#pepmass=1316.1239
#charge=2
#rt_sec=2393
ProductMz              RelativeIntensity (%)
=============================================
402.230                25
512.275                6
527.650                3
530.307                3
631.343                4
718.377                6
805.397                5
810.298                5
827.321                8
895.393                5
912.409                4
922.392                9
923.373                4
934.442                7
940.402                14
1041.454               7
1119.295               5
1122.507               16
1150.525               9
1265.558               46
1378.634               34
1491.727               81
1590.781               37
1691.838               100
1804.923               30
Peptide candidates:
1. YGFSEENITVLIDTDESSTQPTGK (99%)
Modified residues: none | Precursor error: +3.7 ppm | Matched intensity: 97% | Bonds covered: 12 of 23 | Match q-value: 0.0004 | Neutral mass: 2630.233 Da | Stretches of unproven order: Y1-N7, T14-D15, T19-Q20, P21-K24
Assigned peaks: 1691.838 [y(16)], 1491.727 [y(14)], 1265.558 [y(12)], 1590.781 [y(15)], 1378.634 [y(13)], 1804.923 [y(17)], 402.230 [y(4)], 1122.507 [b(10)-H2O], 940.402 [b(8)], 922.392 [b(8)-H2O], 1150.525 [y(11)], 827.321 [b(7)], 1041.454 [b(9)], 934.442 [y(9)], 512.275 [y(5)-H2O], 718.377 [y(7)], 810.298 [b(7)-NH3], 805.397 [y(8)], 631.343 [y(6)], 912.409 [a(8)], 923.373 [b(8)-NH3]

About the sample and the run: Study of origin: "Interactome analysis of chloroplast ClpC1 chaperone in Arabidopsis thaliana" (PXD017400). The sample derives from Arabidopsis thaliana. Conditions of this sample: material: rosette leaf, StrepTactin affinity eluate. Digestion enzyme: trypsin. Run on Q Exactive.